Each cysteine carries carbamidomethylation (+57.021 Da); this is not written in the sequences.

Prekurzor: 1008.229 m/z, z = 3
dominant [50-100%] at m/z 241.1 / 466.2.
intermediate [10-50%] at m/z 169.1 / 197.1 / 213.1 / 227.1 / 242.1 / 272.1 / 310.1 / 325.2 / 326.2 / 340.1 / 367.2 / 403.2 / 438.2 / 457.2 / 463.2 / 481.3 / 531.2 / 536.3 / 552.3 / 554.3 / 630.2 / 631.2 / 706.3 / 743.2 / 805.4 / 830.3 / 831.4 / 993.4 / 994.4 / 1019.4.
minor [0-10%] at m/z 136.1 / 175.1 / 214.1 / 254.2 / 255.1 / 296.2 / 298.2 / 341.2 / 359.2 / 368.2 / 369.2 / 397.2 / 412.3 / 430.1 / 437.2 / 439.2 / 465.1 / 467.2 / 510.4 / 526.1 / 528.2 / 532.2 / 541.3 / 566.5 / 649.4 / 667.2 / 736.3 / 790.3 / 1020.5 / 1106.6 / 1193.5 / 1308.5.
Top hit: (+26.02)-TLVPVLGVPVQSAALSGVDSLYSIVQMPR 0.90
Modified residues: an acetaldehyde adduct on the N-terminus
Calculated monoisotopic mass: 3021.6573 Da
Intensity explained: 54%
Backbone bonds with an ion: 19 of 28
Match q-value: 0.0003
Observed mass: 3021.665 Da
Stretches of unproven order: T1-L2, P9-L15, S16-V18
Annotated peaks: imm(Y) 136.1; y1 175.1; a2 213.1; b2 241.1; y2-NH3 255.1; y2 272.1; b6^2 325.2; b3 340.1; y3 403.2; b4 437.2; y4 531.2; y4+i 532.2; b5 536.3; y9^2 554.3; y5 630.2; y5+i 631.2; b6 649.4; b7 706.3; b15^2 736.3; y6 743.2; b8 805.4; y7 830.3; y7+i 831.4; y8 993.4; y8+i 994.4; y9 1106.6; y10 1193.5; y11 1308.5

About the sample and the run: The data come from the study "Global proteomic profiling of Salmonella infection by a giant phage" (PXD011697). In terms of species, the sample is from Salmonella phage SPN3US. Sample conditions: material: cells; medium: M9CA medium with glucose. Protease used: trypsin. Recorded on Orbitrap Fusion Lumos. Fragment m/z values are accurate only to about 0.5.